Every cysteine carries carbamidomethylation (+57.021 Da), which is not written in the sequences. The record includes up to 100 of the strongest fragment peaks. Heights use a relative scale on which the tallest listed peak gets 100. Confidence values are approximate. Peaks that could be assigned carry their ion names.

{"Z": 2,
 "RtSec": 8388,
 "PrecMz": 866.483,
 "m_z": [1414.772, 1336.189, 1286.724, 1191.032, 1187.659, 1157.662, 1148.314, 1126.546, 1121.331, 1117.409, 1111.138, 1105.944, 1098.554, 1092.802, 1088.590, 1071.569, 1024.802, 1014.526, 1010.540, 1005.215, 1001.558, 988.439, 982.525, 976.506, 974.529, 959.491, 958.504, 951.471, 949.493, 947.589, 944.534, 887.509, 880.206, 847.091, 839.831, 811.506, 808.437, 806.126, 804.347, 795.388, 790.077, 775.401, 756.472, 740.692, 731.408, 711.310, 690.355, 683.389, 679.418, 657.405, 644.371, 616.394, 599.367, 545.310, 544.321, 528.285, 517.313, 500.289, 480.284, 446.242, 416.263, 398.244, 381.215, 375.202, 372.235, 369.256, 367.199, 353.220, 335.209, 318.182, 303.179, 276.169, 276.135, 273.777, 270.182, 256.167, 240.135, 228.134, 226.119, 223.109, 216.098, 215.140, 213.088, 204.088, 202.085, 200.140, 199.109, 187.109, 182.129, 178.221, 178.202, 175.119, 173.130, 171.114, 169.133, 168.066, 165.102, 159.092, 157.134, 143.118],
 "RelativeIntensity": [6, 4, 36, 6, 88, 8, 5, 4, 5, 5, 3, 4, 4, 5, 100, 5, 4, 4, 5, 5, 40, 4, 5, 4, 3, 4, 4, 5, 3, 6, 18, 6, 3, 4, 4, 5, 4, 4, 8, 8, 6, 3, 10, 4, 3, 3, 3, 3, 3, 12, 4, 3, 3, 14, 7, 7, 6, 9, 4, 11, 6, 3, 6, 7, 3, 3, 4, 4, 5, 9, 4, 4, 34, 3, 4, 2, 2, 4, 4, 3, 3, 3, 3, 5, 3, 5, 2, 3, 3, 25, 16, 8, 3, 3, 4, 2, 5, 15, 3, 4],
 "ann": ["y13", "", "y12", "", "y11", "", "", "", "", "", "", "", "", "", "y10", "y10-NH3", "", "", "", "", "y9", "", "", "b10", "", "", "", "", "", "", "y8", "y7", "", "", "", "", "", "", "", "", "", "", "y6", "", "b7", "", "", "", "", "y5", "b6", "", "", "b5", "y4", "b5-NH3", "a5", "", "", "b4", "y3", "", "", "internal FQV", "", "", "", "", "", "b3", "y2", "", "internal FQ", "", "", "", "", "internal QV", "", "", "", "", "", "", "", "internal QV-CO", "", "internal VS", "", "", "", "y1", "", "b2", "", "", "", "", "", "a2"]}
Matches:
1. GLFQVVSGGMVLQLQR	99%
PTMs: none; Molecular formula: C77H130N22O21S; Cleavages seen: 14 of 15; Neutral mass: 1730.951 Da

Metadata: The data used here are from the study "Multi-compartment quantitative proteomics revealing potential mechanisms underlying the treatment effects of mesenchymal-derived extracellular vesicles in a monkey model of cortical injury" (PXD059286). Species of origin: Macaca mulatta. Sample details: material: depleted plasma; health: cortical injury of primary motor cortex; time: 14 days after injury (before second infusion). For digestion, trypsin was used. How were the spectra acquired? On Orbitrap Fusion Lumos, using HCD.